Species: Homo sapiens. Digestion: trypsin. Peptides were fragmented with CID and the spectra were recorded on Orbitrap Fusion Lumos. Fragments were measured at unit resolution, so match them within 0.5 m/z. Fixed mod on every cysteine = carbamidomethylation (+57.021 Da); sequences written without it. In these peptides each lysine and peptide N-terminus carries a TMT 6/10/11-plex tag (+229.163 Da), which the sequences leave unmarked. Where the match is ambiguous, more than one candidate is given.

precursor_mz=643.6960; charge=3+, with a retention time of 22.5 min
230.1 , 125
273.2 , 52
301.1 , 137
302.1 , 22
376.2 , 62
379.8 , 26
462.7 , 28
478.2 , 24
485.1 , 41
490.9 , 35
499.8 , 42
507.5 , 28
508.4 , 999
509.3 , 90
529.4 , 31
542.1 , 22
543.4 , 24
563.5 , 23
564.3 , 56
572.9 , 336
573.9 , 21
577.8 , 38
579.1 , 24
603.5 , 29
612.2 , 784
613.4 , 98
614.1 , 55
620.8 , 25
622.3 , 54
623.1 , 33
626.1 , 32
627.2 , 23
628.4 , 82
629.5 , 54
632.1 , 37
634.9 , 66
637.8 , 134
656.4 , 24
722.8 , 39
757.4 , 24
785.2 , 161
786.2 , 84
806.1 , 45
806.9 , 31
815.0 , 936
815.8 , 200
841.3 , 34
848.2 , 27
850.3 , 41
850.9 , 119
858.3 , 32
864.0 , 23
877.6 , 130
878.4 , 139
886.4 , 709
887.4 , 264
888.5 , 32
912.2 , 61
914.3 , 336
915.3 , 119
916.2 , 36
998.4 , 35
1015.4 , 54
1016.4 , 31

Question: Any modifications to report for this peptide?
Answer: No, none to report.

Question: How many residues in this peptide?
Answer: It contains 13 residues.

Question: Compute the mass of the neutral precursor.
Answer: Computed: 1928.066 Da. Method: (m/z − 1.00728) × 3.

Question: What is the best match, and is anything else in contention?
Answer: APSGNEEPCLLKR
Match confidence: secure, 99%

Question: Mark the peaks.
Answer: 1015.4 [y6], 508.4 [y6^2+], 572.9 [y7^2+], 722.8 [y10^2+], 815.0 [y12^2+], 301.1 [b1], 485.1 [b3], 542.1 [b4], 656.4 [b5], 785.2 [b6], 914.3 [b7], 878.4 [b12^2+], 273.2 [a1], 786.2 [b6 isotope], 915.3 [b7 isotope], 1016.4 [y6 isotope]

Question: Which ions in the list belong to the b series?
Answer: b1, b3, b4, b5, b6, b7 and b12.

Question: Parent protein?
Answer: Filamin-C (FLNC, Q14315), residues 1983 to 1995.

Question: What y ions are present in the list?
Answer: y6, y7, y10 and y12.